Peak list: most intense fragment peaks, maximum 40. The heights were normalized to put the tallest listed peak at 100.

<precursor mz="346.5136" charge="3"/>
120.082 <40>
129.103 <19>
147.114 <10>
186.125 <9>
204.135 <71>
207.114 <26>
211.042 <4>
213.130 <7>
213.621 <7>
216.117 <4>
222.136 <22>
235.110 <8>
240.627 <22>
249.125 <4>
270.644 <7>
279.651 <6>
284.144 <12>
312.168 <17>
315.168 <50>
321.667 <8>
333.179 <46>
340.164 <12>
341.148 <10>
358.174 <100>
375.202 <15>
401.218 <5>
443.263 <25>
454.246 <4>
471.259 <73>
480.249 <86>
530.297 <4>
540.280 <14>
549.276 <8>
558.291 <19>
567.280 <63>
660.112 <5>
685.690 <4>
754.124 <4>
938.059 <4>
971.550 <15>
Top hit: LTQQSFDAK (confidence 98%)
PTMs: none
Formula: C45H72N12O16
Error: +0.0 ppm
Bond coverage: 4 of 8
Protein: Tubulin beta chain (Btub, D9YM19)
Location: 282-290
Observed mass: 1036.519 Da
Assignments: 147.114 is y(1) +K; 333.179 is y(3) +DA; 480.249 is y(4) +F; 240.627 is y(4)^2; 567.280 is y(5) +S; 284.144 is y(5)^2; 471.259 is b(4); 558.291 is b(5) +S; 129.103 is y(1)-H2O; 315.168 is y(3)-H2O; 540.280 is b(5)-H2O; 443.263 is a(4); 530.297 is a(5); 207.114 is SF-CO internal; 235.110 is SF internal; 340.164 is TQQ-H2O internal; 358.174 is TQQ internal; 120.082 is F immonium

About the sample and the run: In terms of species, the sample is from Diplonema papillatum. Sample conditions: strain: ATCC 50162; material: cells; medium: ocean salt medium with 1% horse serum and 0.04% yeast extract; time: late exponential phase. Proteins were proteolysed with trypsin. MS instrument: LTQ Orbitrap Elite. Multiply charged fragments may be listed at their singly charged m/z, since the data were charge-deconvoluted.